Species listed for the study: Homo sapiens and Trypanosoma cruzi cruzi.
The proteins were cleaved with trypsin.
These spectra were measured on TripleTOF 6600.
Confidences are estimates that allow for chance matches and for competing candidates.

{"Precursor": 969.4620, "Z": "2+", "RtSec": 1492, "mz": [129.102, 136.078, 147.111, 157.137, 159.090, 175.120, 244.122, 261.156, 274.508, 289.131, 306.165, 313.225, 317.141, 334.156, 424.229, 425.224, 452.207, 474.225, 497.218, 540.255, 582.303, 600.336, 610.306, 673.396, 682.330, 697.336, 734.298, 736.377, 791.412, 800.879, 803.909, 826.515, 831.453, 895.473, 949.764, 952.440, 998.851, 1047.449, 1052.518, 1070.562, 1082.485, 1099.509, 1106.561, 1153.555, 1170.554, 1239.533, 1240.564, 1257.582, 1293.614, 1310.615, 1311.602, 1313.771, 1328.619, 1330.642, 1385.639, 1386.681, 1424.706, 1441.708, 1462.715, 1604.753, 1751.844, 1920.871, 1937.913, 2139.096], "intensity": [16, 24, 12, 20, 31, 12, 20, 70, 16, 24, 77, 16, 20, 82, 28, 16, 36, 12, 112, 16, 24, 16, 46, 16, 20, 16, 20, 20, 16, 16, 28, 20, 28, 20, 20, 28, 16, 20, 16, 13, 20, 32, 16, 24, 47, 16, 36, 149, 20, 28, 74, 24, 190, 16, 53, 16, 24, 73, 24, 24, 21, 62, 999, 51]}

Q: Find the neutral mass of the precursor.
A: 1936.909 Da, i.e. (m/z − 1.00728) × 2.

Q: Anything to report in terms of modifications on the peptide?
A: No, there is none to report.

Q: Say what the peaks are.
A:
129.102  y1-H2O
136.078  imm. Y
147.111  y1
159.090  imm. W
261.156  y2
306.165  a2
334.156  b2
497.218  b3
582.303  a4
610.306  b4
952.440  y7
1082.485  y8-NH3
1099.509  y8
1170.554  y9
1240.564  y10-NH3
1257.582  y10
1310.615  y11-H2O
1311.602  y11-NH3
1328.619  y11
1385.639  b11
1424.706  y12-NH3
1441.708  y12
1604.753  y13
1751.844  y14
1937.913  precursor

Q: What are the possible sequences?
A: WFYIASAFRNEEYNK
How sure: 99%